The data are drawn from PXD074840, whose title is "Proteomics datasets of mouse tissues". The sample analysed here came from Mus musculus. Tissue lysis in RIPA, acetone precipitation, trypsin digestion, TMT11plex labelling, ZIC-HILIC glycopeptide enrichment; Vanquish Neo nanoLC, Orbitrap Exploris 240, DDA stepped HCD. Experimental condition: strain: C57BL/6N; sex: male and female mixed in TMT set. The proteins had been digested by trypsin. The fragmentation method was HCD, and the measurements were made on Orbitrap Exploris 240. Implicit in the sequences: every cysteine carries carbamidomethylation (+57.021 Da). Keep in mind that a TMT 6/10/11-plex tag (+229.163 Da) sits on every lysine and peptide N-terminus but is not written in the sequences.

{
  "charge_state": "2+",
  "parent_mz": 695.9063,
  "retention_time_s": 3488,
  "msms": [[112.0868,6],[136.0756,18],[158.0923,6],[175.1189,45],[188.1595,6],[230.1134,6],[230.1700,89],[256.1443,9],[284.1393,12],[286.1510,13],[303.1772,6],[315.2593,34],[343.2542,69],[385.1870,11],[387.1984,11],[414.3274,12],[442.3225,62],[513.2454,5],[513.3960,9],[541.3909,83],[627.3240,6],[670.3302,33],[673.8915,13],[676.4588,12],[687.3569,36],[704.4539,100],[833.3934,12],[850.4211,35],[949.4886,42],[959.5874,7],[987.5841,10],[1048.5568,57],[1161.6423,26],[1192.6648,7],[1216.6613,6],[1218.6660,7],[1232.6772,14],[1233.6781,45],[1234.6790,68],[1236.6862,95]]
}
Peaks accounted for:
175.1189,y1 +R
303.1772,y2 +Q
687.3569,y5 +PWT
850.4211,y6 +Y
949.4886,y7 +V
1048.5568,y8 +V
343.2542,b1 +L
442.3225,b2 +V
541.3909,b3 +V
704.4539,b4 +Y
987.5841,b6 +PW
158.0923,y1-NH3
286.1510,y2-NH3
387.1984,y3-NH3
670.3302,y5-NH3
833.3934,y6-NH3
315.2593,a1
414.3274,a2
513.3960,a3
676.4588,a4
959.5874,a6
230.1134,internal-TQ
256.1443,internal-PW-CO
284.1393,internal-PW
385.1870,internal-PWT
513.2454,internal-PWTQ
112.0868,immonium R-NH3
136.0756,immonium Y
230.1700,cleaved tag
Interpretation: LVVYPWTQR
Conf.: very high
Other possibilities: none in contention
PTMs: only the fixed ones | Chemical formula: C64[13C]4H104N15[15N]O15 | Mass error: +0.6 ppm | Share of listed intensity explained: 74% | Bonds covered: 7 of 8 | Observed mass: 1389.798 Da | Order not shown by the fragments: P5-W6